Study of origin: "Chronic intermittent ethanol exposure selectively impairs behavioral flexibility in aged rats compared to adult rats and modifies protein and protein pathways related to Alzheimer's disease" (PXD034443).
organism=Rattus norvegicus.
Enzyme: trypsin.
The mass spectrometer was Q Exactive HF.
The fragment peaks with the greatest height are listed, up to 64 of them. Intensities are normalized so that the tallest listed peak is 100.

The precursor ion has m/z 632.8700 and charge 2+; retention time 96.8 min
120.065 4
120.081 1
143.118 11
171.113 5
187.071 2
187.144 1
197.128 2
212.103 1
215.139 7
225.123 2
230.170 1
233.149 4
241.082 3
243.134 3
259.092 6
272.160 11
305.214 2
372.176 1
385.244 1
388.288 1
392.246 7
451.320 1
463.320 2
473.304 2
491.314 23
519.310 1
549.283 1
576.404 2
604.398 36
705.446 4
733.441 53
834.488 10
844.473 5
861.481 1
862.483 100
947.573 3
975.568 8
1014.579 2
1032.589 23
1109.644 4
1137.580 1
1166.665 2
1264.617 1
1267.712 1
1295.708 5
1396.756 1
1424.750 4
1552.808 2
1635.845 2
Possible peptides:
- (tmtpro)-SVLEEIGLT - firm, 99%
Modifications: a TMTpro tag on the N-terminus
Molecular formula: C50[13C]7H98N10[15N]2O19
Calculated mass: 1263.7247 Da
Matched intensity: 90%
Protein match: AP complex subunit sigma (Ap1s2, A0A8I5ZVG9)
Location: 152-160
Organism: Rattus norvegicus
Observed mass: 1263.725 Da
Order not fixed by the main ion series: none
Peaks accounted for: 120.065 (y1), 233.149 (y2), 392.246 (b1), 491.314 (b2), 604.398 (b3), 733.441 (b4), 862.483 (b5), 975.568 (b6), 1032.589 (b7), 215.139 (y2-H2O), 272.160 (y3-H2O), 385.244 (y4-H2O), 473.304 (b2-H2O), 844.473 (b5-H2O), 1014.579 (b7-H2O), 463.320 (a2), 576.404 (a3), 705.446 (a4), 834.488 (a5), 947.573 (a6), 143.118 (int(IG-CO)), 171.113 (int(IG)), 225.123 (int(LE-H2O)), 241.082 (int(EE-H2O)), 243.134 (int(LE)), 259.092 (int(EE)), 372.176 (int(LEE)), 305.214 (tag ion)